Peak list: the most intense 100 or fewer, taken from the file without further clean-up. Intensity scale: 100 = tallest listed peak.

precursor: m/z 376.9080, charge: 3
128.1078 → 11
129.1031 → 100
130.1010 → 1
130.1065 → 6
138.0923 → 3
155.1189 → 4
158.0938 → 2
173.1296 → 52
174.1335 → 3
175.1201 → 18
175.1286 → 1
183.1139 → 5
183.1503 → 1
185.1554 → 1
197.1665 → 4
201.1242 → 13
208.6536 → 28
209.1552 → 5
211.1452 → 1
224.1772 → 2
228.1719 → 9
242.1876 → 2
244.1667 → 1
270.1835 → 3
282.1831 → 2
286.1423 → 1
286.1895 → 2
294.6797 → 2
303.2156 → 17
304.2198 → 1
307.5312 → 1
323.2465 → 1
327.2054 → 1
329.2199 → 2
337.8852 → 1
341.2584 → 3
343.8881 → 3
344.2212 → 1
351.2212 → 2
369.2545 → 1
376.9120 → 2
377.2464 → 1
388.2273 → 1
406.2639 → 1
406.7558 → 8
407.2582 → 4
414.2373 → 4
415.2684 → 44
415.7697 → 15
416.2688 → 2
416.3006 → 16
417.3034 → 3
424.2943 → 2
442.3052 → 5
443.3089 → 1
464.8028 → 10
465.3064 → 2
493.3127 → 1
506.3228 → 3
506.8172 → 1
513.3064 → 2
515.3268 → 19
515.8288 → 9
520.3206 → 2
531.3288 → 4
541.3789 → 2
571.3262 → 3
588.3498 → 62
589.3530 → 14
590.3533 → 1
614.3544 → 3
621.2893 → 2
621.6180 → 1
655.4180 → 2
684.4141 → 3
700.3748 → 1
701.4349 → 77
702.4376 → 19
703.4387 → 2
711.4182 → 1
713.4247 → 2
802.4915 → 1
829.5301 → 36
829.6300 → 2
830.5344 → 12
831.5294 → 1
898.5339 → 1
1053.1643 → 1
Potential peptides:
1. VTVKIGDLKR | 99%
Calculated monoisotopic mass: 1127.7026 Da; Precursor error: -0.4 ppm; Backbone bonds with an ion: 9 of 9; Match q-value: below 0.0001; Residues whose order the peaks leave open: none
Labelled peaks: 158.09 y1-NH3, 173.13 a2, 174.13 a2 iso1, 175.12 y1, 183.11 b2-H2O, 201.12 b2, 208.65 y3++, 209.16 y3++ iso1, 228.17 int. VK, 242.19 int. KI, 282.18 b3-H2O, 286.14 int. IGD, 286.19 y2-NH3, 294.68 y5++, 303.22 y2, 304.22 y2 iso1, 329.22 int. TVK, 341.26 int. VKI, 343.89 y9+++, 344.22 y9+++ iso1, 351.22 y6++, 376.91 prec+++, 377.25 prec+++ iso1, 406.26 y7-H2O++, 406.76 y7-NH3++, 407.26 y7-NH3++ iso1, 414.24 int. KIGD, 415.27 y7++, 415.77 y7++ iso1, 416.27 y7++ iso2, 416.30 y3, 417.30 y3 iso1, 442.31 int. TVKI, 443.31 int. TVKI iso1, 464.80 y8++, 465.31 y8++ iso1, 506.32 y9-H2O++, 506.82 y9-NH3++, 515.33 y9++, 515.83 y9++ iso1, 531.33 y4, 541.38 b5, 571.33 y5-NH3, 588.35 y5, 589.35 y5 iso1, 590.35 y5 iso2, 684.41 y6-NH3, 701.43 y6, 702.44 y6 iso1, 703.44 y6 iso2, 713.42 b7, 829.53 y7, 830.53 y7 iso1

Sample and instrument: The proteins were cleaved with trypsin. The peptide ions were fragmented by HCD; the mass spectrometer was Orbitrap Exploris 480.